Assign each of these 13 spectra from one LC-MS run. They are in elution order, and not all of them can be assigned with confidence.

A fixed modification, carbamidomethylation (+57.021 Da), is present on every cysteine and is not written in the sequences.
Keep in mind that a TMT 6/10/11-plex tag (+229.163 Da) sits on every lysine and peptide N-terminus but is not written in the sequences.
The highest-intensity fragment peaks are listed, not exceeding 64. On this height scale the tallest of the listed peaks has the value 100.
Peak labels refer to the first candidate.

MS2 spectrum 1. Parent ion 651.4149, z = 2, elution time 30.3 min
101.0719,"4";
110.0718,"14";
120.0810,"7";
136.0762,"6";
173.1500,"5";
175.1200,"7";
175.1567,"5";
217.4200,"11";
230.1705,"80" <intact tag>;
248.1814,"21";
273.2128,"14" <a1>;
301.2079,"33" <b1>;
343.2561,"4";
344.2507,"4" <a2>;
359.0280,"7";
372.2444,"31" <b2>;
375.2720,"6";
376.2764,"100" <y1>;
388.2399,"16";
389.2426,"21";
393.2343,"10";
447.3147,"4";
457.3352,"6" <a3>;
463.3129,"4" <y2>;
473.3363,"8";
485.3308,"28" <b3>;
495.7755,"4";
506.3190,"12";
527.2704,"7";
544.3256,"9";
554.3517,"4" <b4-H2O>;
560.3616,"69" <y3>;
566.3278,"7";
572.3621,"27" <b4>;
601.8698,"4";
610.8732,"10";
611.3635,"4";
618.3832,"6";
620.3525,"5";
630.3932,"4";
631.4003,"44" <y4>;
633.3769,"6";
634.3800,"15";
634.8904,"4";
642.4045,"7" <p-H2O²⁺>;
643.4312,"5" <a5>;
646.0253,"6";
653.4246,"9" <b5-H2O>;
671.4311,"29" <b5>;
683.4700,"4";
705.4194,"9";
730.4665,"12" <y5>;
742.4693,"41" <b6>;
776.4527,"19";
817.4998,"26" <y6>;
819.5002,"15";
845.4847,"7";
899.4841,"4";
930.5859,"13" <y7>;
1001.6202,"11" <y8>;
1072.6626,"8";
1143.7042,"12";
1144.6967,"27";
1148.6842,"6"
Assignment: AALSVAPSK
ID confidence: 99%
Modifications: only the fixed ones; Monoisotopic mass: 1300.8120 Da; Explained intensity: 62%; Protein: MICOS complex subunit MIC13 (Micos13, M0R719); Order not shown by the fragments: none

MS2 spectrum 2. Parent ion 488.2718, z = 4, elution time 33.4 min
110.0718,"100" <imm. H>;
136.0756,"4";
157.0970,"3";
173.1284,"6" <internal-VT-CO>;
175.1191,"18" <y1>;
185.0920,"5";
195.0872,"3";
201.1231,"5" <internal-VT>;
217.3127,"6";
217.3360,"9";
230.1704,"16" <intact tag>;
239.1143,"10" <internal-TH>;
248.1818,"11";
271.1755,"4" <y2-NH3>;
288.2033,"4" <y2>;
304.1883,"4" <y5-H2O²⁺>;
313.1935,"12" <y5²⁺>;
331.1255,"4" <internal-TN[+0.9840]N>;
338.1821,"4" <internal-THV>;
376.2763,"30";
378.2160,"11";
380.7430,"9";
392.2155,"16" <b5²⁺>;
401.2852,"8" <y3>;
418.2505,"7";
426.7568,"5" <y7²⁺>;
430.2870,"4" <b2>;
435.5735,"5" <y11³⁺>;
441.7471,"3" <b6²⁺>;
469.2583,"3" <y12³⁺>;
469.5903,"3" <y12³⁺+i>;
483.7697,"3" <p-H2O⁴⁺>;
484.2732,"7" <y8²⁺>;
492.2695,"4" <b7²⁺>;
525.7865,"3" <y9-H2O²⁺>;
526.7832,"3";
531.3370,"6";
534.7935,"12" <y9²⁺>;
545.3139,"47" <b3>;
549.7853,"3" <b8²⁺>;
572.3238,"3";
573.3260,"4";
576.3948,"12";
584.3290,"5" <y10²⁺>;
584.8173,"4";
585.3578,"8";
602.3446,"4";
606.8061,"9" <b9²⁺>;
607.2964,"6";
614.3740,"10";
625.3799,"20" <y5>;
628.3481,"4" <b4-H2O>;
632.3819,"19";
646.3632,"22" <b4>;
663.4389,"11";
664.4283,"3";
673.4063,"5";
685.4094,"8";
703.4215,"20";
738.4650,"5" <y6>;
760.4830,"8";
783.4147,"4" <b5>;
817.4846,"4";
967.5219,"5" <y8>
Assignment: SLDTHVTN[+0.9840]NLHSIIR
ID confidence: 95%
Modifications: deamidation on N8; Monoisotopic mass: 1949.0533 Da; Explained intensity: 62%; Protein: Tubulin tyrosine ligase like 12 (Ttll12, D4A1Q9); Order not shown by the fragments: S1-L2, H11-S12

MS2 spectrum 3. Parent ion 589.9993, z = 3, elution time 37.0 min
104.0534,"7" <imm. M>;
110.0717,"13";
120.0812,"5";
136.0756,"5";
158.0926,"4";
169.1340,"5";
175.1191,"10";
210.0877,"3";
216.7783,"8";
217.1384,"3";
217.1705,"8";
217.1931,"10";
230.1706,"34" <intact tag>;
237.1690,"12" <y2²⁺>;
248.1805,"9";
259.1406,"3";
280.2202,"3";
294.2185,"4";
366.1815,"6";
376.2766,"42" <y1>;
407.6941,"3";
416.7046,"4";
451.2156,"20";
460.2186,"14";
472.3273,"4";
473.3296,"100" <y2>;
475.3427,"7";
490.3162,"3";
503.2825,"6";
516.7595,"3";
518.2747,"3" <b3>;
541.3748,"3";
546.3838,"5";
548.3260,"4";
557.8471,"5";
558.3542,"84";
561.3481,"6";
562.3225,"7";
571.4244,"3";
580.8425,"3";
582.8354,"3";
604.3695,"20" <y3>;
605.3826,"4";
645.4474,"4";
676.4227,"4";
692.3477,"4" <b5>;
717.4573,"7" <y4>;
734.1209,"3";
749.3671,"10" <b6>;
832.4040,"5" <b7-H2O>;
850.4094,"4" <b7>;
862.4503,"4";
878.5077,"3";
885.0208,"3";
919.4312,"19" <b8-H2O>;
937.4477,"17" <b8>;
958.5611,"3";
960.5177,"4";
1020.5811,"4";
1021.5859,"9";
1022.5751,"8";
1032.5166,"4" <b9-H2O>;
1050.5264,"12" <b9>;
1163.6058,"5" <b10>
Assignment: NSSSSGTSLLMPK selected as M+1
ID confidence: 99%
Modifications: only the fixed ones; Monoisotopic mass: 1765.9650 Da; Explained intensity: 47%; Protein: CDKN2A-interacting protein (Cdkn2aip, Q5U2X0); Order not shown by the fragments: N1-S3

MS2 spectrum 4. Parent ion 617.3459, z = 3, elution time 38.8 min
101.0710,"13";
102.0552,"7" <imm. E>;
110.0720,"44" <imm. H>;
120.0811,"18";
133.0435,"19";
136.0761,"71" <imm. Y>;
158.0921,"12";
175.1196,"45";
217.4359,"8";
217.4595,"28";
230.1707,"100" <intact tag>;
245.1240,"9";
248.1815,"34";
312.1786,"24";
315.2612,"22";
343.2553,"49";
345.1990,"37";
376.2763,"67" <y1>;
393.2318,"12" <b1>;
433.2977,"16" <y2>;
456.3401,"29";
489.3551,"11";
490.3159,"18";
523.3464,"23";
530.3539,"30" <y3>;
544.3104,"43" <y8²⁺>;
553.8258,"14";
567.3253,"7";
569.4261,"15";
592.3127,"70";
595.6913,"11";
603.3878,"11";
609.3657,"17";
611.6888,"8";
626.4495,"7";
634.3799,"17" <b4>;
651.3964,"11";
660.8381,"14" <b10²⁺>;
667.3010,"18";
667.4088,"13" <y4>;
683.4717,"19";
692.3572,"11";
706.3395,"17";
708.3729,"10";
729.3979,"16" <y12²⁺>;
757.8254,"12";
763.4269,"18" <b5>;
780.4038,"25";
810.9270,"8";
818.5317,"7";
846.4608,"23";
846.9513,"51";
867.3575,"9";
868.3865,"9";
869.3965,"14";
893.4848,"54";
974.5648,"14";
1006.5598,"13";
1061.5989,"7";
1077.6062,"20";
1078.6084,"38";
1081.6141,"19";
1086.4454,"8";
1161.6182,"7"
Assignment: YVAAELGLDHPGK with a sodium ion in place of a proton (+21.982 Da); the site is not settled
ID confidence: 90%
Protein: Uridine phosphorylase (Upp1, Q499V1)

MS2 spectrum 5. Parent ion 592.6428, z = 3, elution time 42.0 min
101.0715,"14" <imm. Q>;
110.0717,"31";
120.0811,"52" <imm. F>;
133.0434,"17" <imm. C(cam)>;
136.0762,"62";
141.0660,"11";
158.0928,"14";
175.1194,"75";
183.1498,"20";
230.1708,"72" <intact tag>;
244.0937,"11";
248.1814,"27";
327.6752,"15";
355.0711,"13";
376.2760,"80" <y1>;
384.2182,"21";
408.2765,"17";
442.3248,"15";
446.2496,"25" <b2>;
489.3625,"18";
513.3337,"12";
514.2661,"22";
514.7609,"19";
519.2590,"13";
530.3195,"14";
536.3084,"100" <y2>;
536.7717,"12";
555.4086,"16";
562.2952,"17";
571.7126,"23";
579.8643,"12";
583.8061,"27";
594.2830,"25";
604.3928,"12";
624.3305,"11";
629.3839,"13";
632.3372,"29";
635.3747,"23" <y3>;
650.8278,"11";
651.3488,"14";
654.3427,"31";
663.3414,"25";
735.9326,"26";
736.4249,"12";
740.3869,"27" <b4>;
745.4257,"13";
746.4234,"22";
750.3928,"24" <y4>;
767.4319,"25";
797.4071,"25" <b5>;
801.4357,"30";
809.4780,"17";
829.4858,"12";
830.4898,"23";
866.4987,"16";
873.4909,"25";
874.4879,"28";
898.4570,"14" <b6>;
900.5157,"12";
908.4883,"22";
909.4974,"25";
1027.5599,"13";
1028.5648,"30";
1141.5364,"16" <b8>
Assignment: TN[+0.9840]FFGTQDVCK
ID confidence: 98%
Modifications: deamidation on N2; Monoisotopic mass: 1774.8966 Da; Explained intensity: 32%; Order not shown by the fragments: T1-N2

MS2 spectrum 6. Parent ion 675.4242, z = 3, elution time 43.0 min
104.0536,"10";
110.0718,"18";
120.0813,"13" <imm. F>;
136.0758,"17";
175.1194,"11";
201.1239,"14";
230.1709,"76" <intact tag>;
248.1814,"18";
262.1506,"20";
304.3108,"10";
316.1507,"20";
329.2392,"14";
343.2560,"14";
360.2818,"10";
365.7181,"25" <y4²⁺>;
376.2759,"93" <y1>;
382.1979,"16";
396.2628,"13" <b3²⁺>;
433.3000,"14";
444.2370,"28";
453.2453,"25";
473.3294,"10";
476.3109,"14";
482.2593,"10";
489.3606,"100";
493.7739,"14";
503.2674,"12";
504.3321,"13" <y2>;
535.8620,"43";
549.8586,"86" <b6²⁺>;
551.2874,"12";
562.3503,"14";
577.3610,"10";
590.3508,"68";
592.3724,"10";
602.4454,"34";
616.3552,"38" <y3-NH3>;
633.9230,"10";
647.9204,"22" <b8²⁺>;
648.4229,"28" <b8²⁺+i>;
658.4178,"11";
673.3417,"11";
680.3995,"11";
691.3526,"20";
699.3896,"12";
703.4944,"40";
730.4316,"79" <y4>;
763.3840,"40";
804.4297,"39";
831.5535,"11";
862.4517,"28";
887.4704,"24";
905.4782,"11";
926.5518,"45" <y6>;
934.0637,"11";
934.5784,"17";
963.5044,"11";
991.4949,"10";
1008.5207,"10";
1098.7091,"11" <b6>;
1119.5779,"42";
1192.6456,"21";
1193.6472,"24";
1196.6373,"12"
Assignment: GFKPPIPVPEQK
ID confidence: 60%

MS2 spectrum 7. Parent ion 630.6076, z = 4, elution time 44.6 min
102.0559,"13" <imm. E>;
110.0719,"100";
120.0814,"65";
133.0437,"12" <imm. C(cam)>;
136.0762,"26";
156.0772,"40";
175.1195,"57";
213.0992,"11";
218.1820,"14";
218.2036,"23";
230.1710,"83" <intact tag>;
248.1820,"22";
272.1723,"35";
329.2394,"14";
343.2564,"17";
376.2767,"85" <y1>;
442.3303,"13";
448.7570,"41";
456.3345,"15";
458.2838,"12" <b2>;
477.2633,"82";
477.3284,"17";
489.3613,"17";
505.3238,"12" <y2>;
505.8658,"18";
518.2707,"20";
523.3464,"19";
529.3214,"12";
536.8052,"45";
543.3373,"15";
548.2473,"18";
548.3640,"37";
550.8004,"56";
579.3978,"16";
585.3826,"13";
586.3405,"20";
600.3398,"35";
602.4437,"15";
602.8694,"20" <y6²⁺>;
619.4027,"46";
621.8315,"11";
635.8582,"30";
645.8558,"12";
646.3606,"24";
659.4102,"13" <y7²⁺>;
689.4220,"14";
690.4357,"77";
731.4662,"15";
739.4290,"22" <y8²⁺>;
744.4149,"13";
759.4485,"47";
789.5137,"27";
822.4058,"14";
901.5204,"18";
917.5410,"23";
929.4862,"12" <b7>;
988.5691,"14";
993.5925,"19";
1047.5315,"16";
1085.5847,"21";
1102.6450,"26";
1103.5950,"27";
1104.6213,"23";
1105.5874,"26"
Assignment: DLPGTESICLNIKDEK
ID confidence: 85%
Modifications: only the fixed ones; Monoisotopic mass: 2518.3921 Da; Explained intensity: 16%; Order not shown by the fragments: D1-L2, P3-S7, N11-D14

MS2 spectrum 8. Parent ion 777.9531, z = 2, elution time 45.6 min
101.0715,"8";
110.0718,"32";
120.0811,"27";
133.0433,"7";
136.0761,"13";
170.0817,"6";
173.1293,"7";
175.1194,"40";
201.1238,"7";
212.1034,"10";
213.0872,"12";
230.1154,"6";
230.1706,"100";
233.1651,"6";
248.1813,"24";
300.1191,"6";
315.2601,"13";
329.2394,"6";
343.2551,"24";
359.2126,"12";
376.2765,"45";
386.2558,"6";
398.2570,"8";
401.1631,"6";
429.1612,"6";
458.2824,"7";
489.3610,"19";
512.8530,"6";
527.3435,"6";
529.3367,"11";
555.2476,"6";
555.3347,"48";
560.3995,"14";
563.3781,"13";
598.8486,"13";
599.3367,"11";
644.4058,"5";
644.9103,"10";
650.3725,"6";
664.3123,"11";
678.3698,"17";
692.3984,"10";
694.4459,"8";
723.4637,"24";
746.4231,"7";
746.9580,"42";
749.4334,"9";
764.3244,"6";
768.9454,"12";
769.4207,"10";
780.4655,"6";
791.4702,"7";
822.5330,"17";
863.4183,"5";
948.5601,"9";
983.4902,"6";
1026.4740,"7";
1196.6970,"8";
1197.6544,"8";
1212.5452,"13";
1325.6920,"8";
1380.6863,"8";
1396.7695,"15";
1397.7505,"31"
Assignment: unidentified

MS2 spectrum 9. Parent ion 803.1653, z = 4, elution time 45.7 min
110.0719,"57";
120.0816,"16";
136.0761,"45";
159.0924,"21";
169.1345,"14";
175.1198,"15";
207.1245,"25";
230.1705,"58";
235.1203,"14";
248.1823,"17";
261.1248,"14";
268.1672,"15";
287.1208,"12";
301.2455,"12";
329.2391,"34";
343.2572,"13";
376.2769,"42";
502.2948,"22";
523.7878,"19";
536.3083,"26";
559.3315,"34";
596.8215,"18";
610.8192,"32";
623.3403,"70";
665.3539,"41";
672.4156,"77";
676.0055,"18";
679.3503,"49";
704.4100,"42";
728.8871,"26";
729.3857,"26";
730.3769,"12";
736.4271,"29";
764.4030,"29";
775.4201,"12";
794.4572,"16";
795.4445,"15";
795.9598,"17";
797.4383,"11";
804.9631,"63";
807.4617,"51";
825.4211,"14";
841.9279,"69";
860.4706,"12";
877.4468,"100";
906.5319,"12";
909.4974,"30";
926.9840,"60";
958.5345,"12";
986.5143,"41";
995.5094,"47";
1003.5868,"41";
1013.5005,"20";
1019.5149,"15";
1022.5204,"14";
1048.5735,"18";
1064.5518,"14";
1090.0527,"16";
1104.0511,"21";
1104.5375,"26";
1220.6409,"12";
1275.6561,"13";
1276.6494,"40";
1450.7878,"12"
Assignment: unassigned

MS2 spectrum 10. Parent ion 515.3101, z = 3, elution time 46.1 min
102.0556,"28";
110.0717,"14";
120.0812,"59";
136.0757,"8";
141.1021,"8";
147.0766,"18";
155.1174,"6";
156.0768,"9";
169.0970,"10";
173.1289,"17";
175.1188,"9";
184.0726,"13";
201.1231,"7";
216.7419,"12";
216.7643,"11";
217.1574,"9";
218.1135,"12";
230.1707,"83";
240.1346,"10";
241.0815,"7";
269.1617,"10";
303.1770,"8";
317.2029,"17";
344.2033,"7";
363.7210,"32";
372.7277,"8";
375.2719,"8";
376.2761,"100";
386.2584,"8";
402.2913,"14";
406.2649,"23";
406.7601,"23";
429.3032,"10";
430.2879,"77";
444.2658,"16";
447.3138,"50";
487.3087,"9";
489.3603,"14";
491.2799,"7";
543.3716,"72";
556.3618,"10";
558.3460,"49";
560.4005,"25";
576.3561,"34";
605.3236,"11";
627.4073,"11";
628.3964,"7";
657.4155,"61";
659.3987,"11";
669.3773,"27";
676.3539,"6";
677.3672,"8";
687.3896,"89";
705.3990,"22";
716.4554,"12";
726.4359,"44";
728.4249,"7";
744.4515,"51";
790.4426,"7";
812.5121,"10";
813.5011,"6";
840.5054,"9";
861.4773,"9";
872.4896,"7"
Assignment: unknown

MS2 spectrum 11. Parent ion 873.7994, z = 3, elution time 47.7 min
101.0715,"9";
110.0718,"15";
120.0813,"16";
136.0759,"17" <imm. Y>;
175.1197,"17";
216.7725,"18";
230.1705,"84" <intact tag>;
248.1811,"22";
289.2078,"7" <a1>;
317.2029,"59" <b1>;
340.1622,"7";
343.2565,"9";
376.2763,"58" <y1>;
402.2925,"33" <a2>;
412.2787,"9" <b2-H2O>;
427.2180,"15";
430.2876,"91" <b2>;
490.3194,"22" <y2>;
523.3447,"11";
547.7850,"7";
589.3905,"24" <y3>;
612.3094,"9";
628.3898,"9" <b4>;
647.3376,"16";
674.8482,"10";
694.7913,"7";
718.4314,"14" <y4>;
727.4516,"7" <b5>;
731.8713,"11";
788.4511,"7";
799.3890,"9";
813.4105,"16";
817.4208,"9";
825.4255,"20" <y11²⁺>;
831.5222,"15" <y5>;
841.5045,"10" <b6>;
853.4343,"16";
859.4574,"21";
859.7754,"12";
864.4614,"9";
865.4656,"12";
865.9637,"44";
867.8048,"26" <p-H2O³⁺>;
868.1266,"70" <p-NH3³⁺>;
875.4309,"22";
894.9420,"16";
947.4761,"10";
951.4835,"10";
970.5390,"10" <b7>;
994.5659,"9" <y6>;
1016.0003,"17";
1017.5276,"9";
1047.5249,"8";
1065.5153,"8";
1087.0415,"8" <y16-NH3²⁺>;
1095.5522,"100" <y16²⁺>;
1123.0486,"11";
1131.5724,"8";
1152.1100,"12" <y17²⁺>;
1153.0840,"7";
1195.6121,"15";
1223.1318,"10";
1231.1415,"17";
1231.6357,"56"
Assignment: SIPTVNENLENYYLEVNK plus a sodium ion in place of a proton (+21.982 Da), site not determined
ID confidence: 90%
Protein: Lumican (Lum, P51886)

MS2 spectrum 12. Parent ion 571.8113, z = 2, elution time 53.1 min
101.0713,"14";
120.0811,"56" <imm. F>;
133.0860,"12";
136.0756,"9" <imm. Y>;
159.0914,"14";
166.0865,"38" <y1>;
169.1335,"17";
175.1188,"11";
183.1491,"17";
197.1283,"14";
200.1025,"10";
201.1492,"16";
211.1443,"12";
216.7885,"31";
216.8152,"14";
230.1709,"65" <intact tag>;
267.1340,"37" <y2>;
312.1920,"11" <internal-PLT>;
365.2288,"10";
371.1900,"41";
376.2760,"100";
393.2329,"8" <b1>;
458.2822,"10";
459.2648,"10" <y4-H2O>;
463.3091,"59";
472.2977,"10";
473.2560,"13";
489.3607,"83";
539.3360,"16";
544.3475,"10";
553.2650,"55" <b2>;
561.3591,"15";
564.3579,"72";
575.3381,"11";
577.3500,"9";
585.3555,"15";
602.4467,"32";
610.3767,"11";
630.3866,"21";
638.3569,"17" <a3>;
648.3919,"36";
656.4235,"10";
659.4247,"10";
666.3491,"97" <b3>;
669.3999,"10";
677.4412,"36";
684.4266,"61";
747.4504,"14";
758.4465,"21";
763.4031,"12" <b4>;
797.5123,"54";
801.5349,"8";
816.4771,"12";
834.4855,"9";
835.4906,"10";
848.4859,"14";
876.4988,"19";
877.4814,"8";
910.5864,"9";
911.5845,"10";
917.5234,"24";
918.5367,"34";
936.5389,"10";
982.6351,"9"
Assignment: YCLPLTF
ID confidence: 98%
Modifications: only the fixed ones; Monoisotopic mass: 1141.6045 Da; Explained intensity: 27%; Protein: F-box only protein 3 (Fbxo3, D4ABP9); Order not shown by the fragments: none

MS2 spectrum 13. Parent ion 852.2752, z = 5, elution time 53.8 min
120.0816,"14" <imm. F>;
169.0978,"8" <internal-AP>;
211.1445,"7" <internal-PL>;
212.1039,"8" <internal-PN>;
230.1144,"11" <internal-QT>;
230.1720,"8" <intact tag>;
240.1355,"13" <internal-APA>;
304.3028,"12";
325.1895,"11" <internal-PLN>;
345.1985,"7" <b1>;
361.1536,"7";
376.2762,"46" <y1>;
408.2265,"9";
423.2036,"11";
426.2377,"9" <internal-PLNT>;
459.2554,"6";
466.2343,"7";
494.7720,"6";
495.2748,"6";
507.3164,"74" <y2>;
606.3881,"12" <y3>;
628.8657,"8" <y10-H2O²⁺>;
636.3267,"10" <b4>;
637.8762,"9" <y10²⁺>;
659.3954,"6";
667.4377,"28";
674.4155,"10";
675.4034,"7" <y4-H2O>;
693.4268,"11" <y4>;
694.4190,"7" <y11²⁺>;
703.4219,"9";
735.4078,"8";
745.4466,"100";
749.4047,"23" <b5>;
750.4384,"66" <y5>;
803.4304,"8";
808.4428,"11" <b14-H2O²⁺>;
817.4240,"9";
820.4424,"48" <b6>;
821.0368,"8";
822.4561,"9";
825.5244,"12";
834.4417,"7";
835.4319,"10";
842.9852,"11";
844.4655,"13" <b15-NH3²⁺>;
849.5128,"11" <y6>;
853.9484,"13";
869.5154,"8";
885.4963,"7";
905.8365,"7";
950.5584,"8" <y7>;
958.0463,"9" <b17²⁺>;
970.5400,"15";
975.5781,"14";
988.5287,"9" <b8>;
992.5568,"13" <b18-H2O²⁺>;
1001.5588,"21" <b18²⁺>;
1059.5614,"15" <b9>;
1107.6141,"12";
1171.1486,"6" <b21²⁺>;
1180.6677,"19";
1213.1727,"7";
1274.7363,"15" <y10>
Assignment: N[+0.9840]SFGLAPAAPLQVHAPLSPNQTVEISLPLNTVGSVMK
ID confidence: 98%
Modifications: deamidation on N1; Monoisotopic mass: 4256.3285 Da; Explained intensity: 58%; Protein: AP-1 complex subunit beta-1 (Ap1b1, P52303); Order not shown by the fragments: S2-G4, P7-A8, P10-L17, P19-Q21, T22-S26, P28-N30

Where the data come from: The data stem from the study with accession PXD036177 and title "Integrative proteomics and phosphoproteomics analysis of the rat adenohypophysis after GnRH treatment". The material is from Rattus norvegicus. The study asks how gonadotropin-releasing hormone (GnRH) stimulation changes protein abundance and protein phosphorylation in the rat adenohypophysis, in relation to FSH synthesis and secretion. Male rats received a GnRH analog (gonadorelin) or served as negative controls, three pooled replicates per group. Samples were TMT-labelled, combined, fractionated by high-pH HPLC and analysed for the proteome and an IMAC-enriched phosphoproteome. Experimental condition: material: adenohypophysis; multiplexed conditions: negative control and GnRH (gonadorelin) treated. Cleavage enzyme: trypsin. Acquired on Q Exactive HF with HCD.